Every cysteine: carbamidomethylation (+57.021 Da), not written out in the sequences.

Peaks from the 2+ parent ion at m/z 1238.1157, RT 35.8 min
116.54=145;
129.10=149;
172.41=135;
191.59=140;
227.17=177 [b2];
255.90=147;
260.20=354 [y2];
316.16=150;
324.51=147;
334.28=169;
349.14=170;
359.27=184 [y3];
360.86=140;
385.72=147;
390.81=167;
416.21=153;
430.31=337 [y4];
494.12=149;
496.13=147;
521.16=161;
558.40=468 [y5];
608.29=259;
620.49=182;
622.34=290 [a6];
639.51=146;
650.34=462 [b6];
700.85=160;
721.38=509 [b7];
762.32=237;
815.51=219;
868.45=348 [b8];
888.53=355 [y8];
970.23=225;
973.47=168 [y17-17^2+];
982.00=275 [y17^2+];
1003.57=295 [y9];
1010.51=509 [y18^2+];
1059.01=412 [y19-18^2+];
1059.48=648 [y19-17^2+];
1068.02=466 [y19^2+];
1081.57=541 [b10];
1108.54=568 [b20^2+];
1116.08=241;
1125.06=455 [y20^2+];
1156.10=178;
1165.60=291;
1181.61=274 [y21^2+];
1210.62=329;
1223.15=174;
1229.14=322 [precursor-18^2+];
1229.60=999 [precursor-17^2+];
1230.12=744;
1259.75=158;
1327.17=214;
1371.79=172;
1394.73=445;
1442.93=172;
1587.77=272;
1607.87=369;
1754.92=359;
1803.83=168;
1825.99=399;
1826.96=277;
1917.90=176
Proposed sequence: ILNN[Deamidated]GHAFNVEFDDSQDKAVLK
Est. probability: 90%
Not ruled out: nothing close
Calculated monoisotopic mass: 2474.2078 Da; Intensity explained: 51%; Species: Homo sapiens

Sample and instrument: The sample was taken from Homo sapiens. Enzymatic digestion was performed using trypsin. Fragmented using HCD.